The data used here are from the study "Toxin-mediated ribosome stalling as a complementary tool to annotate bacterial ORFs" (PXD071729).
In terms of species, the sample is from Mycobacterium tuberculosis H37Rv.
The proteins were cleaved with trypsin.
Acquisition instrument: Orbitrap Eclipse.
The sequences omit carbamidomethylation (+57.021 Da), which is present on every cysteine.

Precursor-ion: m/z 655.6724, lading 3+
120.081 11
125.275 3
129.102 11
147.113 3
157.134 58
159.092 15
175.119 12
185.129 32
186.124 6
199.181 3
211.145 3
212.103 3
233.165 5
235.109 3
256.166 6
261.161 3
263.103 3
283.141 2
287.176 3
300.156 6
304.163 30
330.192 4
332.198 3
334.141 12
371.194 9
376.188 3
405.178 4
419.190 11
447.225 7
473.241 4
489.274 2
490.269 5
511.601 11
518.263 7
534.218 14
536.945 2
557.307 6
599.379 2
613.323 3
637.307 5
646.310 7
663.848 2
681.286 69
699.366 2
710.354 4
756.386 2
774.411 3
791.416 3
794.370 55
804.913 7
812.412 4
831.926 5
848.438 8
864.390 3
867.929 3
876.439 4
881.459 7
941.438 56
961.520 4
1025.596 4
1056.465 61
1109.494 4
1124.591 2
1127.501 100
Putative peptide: VAWPNATTYLGPHPGIDR
Probability: 90%
Other candidates: none
Mods: none; Chemical formula: C90H133N25O25; Error: +2.5 ppm
Fragment assignments:
120.081 11 (?)
125.275 3 (?)
129.102 11 (?)
147.113 3 (?)
157.134 58 (?)
159.092 15 (immonium W)
175.119 12 (y1)
185.129 32 (?)
186.124 6 (?)
199.181 3 (?)
211.145 3 (?)
212.103 3 (?)
233.165 5 (?)
235.109 3 (?)
256.166 6 (?)
261.161 3 (?)
263.103 3 (?)
283.141 2 (?)
287.176 3 (?)
300.156 6 (?)
304.163 30 (?)
330.192 4 (?)
332.198 3 (?)
334.141 12 (?)
371.194 9 (?)
376.188 3 (?)
405.178 4 (?)
419.190 11 (?)
447.225 7 (?)
473.241 4 (?)
489.274 2 (?)
490.269 5 (?)
511.601 11 (?)
518.263 7 (?)
534.218 14 (?)
536.945 2 (y15+++)
557.307 6 (y5)
599.379 2 (?)
613.323 3 (y11++)
637.307 5 (?)
646.310 7 (?)
663.848 2 (y12++)
681.286 69 (?)
699.366 2 (y13++)
710.354 4 (?)
756.386 2 (y14++)
774.411 3 (?)
791.416 3 (y7)
794.370 55 (?)
804.913 7 (y15++)
812.412 4 (?)
831.926 5 (?)
848.438 8 (y8)
864.390 3 (?)
867.929 3 (?)
876.439 4 (?)
881.459 7 (?)
941.438 56 (?)
961.520 4 (y9)
1025.596 4 (?)
1056.465 61 (?)
1109.494 4 (?)
1124.591 2 (y10)
1127.501 100 (?)